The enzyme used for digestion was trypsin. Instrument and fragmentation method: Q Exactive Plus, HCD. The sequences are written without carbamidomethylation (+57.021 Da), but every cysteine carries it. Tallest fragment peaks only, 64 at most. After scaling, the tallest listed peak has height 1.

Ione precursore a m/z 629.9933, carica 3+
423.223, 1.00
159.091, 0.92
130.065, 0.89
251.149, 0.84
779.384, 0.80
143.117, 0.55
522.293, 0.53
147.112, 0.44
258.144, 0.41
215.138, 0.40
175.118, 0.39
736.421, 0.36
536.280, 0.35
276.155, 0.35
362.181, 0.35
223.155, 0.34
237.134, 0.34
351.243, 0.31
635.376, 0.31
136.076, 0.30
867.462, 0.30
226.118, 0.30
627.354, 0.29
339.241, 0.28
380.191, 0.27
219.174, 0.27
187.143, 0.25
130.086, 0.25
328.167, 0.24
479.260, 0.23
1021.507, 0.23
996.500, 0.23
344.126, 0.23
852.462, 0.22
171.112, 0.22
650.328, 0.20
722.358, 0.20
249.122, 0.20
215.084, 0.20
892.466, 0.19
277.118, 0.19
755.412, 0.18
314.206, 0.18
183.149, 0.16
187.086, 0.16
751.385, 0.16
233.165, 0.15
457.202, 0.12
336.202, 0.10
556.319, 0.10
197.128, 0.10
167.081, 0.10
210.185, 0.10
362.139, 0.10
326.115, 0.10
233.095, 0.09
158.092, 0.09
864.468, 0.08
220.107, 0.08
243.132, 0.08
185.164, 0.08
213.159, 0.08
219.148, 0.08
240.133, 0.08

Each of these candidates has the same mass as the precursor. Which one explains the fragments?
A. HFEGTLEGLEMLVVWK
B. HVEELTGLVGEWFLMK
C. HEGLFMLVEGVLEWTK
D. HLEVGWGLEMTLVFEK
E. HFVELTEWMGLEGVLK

It's D: HLEVGWGLEMTLVFEK. Count of matched b and y ions: 1 for A, 2 for B, 1 for C, 17 for D and 1 for E.

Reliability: 99%
Ions assigned:
y3	423.22
immonium W	159.09
b2	251.15
b7	779.38
int GL-CO	143.12
y4	522.29
y1	147.11
y2-H2O	258.14
int TL	215.14
y6	736.42
b5	536.28
y2	276.16
b3-H2O	362.18
a2	223.16
y5	635.38
y7	867.46
b3	380.19
int TL-CO	187.14
y1-NH3	130.09
b4	479.26
b9	1021.51
y8	996.50
int EMT-H2O	344.13
int GL	171.11
b6	722.36
int FE-CO	249.12
int MT-H2O	215.08
b8	892.47
int FE	277.12
int TLV	314.21
a7	751.39
int TL-H2O	197.13
int EMT	362.14
int MT	233.10
a8	864.47
int LE	243.13
int LV-CO	185.16
int LV	213.16
b4++	240.13